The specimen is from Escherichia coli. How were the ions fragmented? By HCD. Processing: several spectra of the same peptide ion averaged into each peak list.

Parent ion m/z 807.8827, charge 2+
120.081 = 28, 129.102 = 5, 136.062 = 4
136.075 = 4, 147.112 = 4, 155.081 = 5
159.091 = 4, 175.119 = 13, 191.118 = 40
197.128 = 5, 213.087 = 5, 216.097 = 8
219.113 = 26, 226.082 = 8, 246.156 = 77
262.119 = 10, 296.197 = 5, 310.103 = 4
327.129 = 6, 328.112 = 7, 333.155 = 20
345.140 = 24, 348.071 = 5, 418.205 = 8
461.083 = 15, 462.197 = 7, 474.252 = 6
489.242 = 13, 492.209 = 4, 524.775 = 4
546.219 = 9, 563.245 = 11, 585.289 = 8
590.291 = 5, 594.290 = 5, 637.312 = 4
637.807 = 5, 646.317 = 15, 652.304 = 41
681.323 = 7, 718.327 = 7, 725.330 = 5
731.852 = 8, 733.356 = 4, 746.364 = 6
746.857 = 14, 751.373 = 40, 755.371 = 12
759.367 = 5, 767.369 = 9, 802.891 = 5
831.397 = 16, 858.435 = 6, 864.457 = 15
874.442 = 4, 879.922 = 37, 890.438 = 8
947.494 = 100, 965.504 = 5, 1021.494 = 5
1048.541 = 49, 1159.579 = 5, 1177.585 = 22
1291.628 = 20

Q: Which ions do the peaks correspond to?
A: 175.12 is y(1), 246.16 is y(2), 418.21 is y(4), 489.24 is y(5), 652.30 is y(6), 751.37 is y(7), 864.46 is y(8), 965.50 is y(9), 219.11 is b(2), 333.16 is b(3), 462.20 is b(4), 733.36 is y(7)-H2O, 947.49 is y(9)-H2O, 474.25 is y(9)-H2O²⁺, 191.12 is a(2), 262.12 is int FN, 120.08 is Imm-F, 136.08 is Imm-Y

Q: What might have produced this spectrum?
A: AFNEM[Carbamidomethyl]TLVYAGDAR (confidence 99%)